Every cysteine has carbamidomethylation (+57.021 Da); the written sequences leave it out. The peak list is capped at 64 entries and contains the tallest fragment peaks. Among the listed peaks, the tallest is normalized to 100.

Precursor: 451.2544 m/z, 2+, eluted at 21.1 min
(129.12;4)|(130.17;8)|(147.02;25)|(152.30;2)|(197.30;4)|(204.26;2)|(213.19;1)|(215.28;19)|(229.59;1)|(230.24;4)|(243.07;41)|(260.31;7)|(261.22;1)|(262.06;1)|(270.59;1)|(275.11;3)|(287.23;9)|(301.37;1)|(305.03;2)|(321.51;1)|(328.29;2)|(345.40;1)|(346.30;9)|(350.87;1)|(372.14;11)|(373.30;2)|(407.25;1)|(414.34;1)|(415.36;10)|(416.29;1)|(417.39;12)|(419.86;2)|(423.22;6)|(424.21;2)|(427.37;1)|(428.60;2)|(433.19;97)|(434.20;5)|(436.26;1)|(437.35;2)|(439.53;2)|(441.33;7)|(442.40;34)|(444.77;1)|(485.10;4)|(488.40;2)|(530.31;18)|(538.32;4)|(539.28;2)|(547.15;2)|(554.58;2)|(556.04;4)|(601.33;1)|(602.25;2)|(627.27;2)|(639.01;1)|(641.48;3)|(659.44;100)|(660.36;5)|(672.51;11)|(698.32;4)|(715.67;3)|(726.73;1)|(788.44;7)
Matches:
* LEELAAAGK (0.99)
Monoisotopic mass: 900.4916 Da | Intensity explained: 59% | Backbone bonds with an ion: 8 of 8
Fragment ions:
y1	147.02
y2	204.26
y3	275.11
y4	346.30
y5	417.39
y6	530.31
y7	659.44
y8	788.44
b2	243.07
b3	372.14
b4	485.10
b7	698.32
y1-18	129.12
y1-17	130.17
y7-18	641.48
b5-18	538.32
a2	215.28
prec-18^2+	442.40
b3 M+1	373.30
y7 M+1	660.36

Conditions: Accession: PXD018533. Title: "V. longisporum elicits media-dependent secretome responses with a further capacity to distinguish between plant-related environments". The sample was taken from Verticillium longisporum. The sample: strain: Vl43; material: culture supernatant (exoproteome); medium: simulated xylem medium; time: 4 days in test medium after 4 days pre-culture. Proteolysis was carried out with trypsin. Acquired on LTQ Orbitrap Velos with CID. Fragment m/z values are accurate only to about 0.5.